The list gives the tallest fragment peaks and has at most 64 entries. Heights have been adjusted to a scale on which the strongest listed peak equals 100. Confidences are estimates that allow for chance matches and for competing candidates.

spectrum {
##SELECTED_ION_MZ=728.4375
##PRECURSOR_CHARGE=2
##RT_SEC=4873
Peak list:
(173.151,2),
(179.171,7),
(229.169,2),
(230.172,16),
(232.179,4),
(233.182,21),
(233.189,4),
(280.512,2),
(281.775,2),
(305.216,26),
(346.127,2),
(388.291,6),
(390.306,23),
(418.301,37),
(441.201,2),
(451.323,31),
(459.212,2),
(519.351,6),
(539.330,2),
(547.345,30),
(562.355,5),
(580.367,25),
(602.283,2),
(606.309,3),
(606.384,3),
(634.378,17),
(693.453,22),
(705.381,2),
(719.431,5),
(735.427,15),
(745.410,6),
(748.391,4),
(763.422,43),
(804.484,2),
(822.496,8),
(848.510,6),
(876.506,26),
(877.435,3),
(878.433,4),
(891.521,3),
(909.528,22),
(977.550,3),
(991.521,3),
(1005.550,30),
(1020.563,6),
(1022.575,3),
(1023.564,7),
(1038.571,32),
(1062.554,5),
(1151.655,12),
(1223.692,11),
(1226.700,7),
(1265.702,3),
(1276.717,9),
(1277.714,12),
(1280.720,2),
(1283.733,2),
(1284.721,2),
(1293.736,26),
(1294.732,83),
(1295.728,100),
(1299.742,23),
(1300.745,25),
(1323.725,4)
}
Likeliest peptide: [+304.2071]-IESELEK[+304.2071]
Confidence: 0.80
Alternative assignments: [+304.2071]-LESEIEK[+304.2071], probability 0.10; [+304.2071]-LESELEK[+304.2071], probability 0.10
The I/L forms fit the peaks equally well.
Neutral mass: 1454.860 Da
Fragment matches (best match):
305.216  whole tag
346.127  int(ESE)
390.306  a1
418.301  b1
451.323  y1
459.212  int(ESEL)
519.351  a2
547.345  b2
562.355  y2-H2O
580.367  y2
606.384  a3
634.378  b3
693.453  y3
719.431  prec-H2O++
735.427  a4
745.410  b4-H2O
763.422  b4
804.484  y4-H2O
822.496  y4
848.510  a5
876.506  b5
891.521  y5-H2O
909.528  y5
977.550  a6
1005.550  b6
1020.563  y6-H2O
1038.571  y6

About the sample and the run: The sample was taken from Mus musculus. Recorded for this sample: run type: fraction series; material: cerebellum; fraction: 54. Protease: trypsin. Spectra were recorded on Orbitrap Exploris 480 using HCD fragmentation.